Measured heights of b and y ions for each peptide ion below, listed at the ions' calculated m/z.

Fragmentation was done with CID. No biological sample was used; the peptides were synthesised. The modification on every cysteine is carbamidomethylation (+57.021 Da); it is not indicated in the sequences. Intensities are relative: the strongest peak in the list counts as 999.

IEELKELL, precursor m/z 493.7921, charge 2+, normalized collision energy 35
243.134, 500 (b2+)
245.186, 60 (y2+)
371.703, 30 (b6++)
372.177, 150 (b3+)
374.229, 20 (y3+)
428.245, 260 (b7++)
437.250, 30 (y7++)
485.261, 170 (b4+)
502.324, 120 (y4+)
613.356, 60 (b5+)
615.408, 190 (y5+)
742.398, 120 (b6+)
744.450, 999 (y6+)
855.482, 460 (b7+)
873.493, 130 (y7+)

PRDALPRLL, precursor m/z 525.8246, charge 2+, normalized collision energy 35
245.186, 100 (y2+)
249.674, 10 (y4++)
254.161, 390 (b2+)
306.216, 20 (y5++)
325.685, 10 (b6++)
341.734, 20 (y6++)
369.188, 639 (b3+)
399.248, 40 (y7++)
401.287, 70 (y3+)
403.735, 390 (b7++)
440.225, 90 (b4+)
460.277, 140 (b8++)
477.298, 60 (y8++)
498.340, 310 (y4+)
553.309, 240 (b5+)
611.424, 140 (y5+)
650.362, 40 (b6+)
682.461, 999 (y6+)
797.488, 470 (y7+)
806.463, 50 (b7+)
919.547, 10 (b8+)

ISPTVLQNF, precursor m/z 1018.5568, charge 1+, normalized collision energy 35
408.188, 40 (y3+)
498.292, 80 (b5+)
521.272, 110 (y4+)
611.376, 110 (b6+)
620.340, 30 (y5+)
721.388, 100 (y6+)
739.435, 250 (b7+)
818.441, 999 (y7+)
853.478, 280 (b8+)
905.473, 30 (y8+)

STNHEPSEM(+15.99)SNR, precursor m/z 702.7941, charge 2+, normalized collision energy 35
376.194, 10 (y3+)
440.189, 90 (b4+)
441.683, 10 (b8++)
523.229, 60 (y4+)
551.733, 170 (y9++)
558.717, 20 (b10++)
569.231, 639 (b5+)
608.754, 190 (y10++)
615.738, 10 (b11++)
652.272, 70 (y5+)
659.278, 40 (y11++)
666.284, 50 (b6+)
739.304, 20 (y6+)
753.316, 10 (b7+)
836.357, 999 (y7+)
882.359, 50 (b8+)
965.399, 230 (y8+)
1102.458, 40 (y9+)

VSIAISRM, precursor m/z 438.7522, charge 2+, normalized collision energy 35
150.058, 170 (y1+)
187.108, 230 (b2+)
253.641, 70 (y4++)
289.160, 30 (y5++)
300.192, 110 (b3+)
306.159, 180 (y2+)
345.702, 609 (y6++)
364.227, 280 (b7++)
371.229, 490 (b4+)
389.218, 50 (y7++)
393.191, 819 (y3+)
484.313, 320 (b5+)
506.276, 899 (y4+)
571.345, 70 (b6+)
577.313, 999 (y5+)
690.397, 589 (y6+)
727.446, 490 (b7+)
777.429, 100 (y7+)

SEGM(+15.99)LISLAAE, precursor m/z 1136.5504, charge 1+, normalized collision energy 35
403.219, 31 (y4+)
421.139, 31 (b4+)
534.223, 62 (b5+)
603.335, 156 (y6+)
647.307, 484 (b6+)
716.419, 437 (y7+)
734.339, 156 (b7+)
847.423, 546 (b8+)
863.454, 62 (y8+)
918.460, 968 (b9+)
920.476, 172 (y9+)
989.497, 999 (b10+)

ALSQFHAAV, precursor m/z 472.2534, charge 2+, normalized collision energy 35
185.128, 350 (b2+)
189.123, 40 (y2+)
199.113, 20 (y4++)
260.160, 200 (y3+)
272.160, 120 (b3+)
336.677, 90 (y6++)
342.677, 10 (b6++)
378.195, 30 (b7++)
380.193, 320 (y7++)
397.219, 709 (y4+)
400.219, 170 (b4+)
413.714, 699 (b8++)
436.735, 200 (y8++)
544.288, 420 (y5+)
547.287, 30 (b5+)
672.346, 130 (y6+)
684.346, 60 (b6+)
755.383, 60 (b7+)
759.378, 999 (y7+)
826.421, 330 (b8+)